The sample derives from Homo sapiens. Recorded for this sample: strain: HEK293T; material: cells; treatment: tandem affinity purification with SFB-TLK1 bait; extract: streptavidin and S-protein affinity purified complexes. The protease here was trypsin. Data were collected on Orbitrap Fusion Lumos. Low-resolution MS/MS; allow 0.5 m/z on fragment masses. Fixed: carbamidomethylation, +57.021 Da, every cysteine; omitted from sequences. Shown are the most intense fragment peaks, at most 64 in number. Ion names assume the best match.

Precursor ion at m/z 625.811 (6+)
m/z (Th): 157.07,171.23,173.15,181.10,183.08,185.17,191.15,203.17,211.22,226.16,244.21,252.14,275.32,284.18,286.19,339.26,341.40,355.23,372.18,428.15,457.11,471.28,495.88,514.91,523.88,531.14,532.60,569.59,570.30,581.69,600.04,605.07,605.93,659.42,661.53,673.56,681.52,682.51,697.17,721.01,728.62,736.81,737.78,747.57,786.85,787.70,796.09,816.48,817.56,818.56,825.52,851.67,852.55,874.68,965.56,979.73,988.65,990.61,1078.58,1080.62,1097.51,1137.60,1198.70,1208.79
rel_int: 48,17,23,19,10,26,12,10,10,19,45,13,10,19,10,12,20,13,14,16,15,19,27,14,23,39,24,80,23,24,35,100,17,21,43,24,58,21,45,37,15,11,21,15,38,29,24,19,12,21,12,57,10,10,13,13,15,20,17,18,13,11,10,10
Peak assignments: 605.07 [y11²⁺], 569.59 [y10²⁺], 681.52 [y6], 157.07 [a2], 244.21 [y2], 697.17 [y13²⁺], 661.53 [y12²⁺], 786.85 [b23³⁺], 721.01 [b21³⁺], 495.88 [y9²⁺], 185.17 [b2], 796.09 [y15²⁺], 818.56 [y7], 682.51 [y6 M+1], 341.40 [y6²⁺], 990.61 [y9], 226.16 [y2-H2O], 471.28 [y4], 1080.62 [b21²⁺], 428.15 [b4], 988.65 [b19²⁺ or y19²⁺], 372.18 [y3], 355.23 [y3-NH3], 979.73 [b19-H2O²⁺ or y19-H2O²⁺], 1137.60 [y10], 1208.79 [y11]
ID: SPQN(+0.98)SHSHSTPSSSVRPNSPSPTALAFGDHPIVQPK, probability 70%; SPQNSHSHSTPSSSVRPN(+0.98)SPSPTALAFGDHPIVQPK, probability 15%; SPQ(+0.98)NSHSHSTPSSSVRPNSPSPTALAFGDHPIVQPK, probability 10%
The peaks do not settle the modification site.
Species: Homo sapiens | Measured neutral mass: 3748.822 Da